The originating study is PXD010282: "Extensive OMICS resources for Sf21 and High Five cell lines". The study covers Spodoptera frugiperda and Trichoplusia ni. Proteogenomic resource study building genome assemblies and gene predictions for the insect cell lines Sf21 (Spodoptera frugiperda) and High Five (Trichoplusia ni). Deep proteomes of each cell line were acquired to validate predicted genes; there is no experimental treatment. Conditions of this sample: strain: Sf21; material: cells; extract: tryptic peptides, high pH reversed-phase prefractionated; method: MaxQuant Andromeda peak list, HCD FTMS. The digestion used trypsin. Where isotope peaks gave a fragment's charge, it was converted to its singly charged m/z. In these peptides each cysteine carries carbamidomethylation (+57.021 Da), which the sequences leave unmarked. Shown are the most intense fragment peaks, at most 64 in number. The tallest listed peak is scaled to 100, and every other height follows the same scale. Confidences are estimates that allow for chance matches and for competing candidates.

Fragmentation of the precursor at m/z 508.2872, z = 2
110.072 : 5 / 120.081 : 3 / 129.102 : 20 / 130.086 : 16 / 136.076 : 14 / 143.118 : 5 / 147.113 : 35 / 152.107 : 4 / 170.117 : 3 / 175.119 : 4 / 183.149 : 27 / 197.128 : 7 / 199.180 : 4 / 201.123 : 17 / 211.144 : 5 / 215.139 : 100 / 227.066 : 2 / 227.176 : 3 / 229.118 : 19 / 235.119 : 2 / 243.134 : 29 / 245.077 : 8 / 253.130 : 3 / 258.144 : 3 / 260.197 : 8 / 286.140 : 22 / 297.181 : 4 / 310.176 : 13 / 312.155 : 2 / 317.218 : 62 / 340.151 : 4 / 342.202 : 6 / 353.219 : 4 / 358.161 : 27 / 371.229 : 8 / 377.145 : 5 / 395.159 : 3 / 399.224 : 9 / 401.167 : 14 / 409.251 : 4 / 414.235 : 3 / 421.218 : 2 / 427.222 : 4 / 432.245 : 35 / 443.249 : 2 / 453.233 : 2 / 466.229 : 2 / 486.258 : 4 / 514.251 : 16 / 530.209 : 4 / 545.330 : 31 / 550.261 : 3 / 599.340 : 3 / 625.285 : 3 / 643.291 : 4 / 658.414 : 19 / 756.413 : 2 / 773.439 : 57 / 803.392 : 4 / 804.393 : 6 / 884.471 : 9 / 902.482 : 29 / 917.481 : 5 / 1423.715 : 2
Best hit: LEDIIDGIK
How sure: 99%
Other candidates: none
Elemental formula: C45H78N10O16; Calculated mass: 1014.5597 Da; Error: +0.1 ppm; Cleavages seen: 8 of 8
Ions assigned:
* 147.113 = y1
* 260.197 = y2
* 317.218 = y3
* 432.245 = y4
* 545.330 = y5
* 658.414 = y6
* 773.439 = y7
* 902.482 = y8
* 243.134 = b2
* 358.161 = b3
* 129.102 = y1-H2O
* 130.086 = y1-NH3
* 414.235 = y4-H2O
* 756.413 = y7-NH3
* 884.471 = y8-H2O
* 340.151 = b3-H2O
* 453.233 = b4-H2O
* 215.139 = a2
* 199.180 = int II-CO
* 201.123 = int DI-CO
* 227.066 = int ED-H2O
* 227.176 = int II
* 229.118 = int DI
* 245.077 = int ED
* 286.140 = int IDG
* 342.202 = int DII
* 399.224 = int IIDG